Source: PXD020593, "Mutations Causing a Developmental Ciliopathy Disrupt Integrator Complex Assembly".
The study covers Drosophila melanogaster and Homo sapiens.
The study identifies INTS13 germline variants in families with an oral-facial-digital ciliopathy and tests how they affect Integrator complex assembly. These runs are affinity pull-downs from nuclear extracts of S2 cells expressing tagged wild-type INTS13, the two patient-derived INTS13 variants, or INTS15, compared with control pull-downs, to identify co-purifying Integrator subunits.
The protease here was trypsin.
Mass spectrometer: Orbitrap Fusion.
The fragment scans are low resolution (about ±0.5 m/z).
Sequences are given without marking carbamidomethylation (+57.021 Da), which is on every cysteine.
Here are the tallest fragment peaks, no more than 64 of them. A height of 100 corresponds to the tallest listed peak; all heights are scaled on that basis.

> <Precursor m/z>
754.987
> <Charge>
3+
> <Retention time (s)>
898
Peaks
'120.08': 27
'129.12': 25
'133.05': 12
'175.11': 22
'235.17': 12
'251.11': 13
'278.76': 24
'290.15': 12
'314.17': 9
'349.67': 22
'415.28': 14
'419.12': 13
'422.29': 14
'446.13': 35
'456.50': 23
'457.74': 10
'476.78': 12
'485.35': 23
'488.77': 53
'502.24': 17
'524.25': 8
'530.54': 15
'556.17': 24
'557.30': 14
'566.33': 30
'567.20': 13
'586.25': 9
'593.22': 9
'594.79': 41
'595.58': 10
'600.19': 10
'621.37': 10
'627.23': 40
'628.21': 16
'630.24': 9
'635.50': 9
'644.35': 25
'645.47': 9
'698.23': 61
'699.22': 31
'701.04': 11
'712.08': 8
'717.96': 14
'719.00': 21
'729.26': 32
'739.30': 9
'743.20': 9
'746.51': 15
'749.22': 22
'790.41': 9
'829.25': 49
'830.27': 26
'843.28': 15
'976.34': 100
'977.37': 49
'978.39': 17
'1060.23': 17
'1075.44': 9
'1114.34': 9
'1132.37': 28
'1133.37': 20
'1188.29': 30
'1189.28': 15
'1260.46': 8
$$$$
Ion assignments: 976.34 = y8; 698.23 = y6; 488.77 = y8(2+); 977.37 = y8+i; 829.25 = y7; 594.79 = b11(2+); 627.23 = y5; 446.13 = b3; 729.26 = b6; 699.22 = y6+i; 566.33 = b10(2+); 1188.29 = b11; 1132.37 = y10; 120.08 = immonium F; 830.27 = y7+i; 644.35 = b12(2+); 129.12 = a1; 278.76 = y4(2+); 556.17 = y4; 749.22 = parent-H2O(3+); 349.67 = y6(2+); 175.11 = y1; 1133.37 = y10+i; 1060.23 = b9; 502.24 = b8(2+); 628.21 = y5+i; 1189.28 = b11+i; 843.28 = b7; 530.54 = b9(2+); 717.96 = b13(2+); 422.29 = b7(2+); 419.12 = y3; 290.15 = y2; 600.19 = b5; 593.22 = y11-H2O(2+); 314.17 = y5(2+); 1075.44 = y9; 1260.46 = y12
Candidate: RECPGENCGAGVFMAAHEDR, probability 99%
Formula: C90H139N31O32S3 | Explained intensity: 76% | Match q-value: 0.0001 | Taxon: Drosophila melanogaster | Order not fixed by the main ion series: R1-C3, P4-G5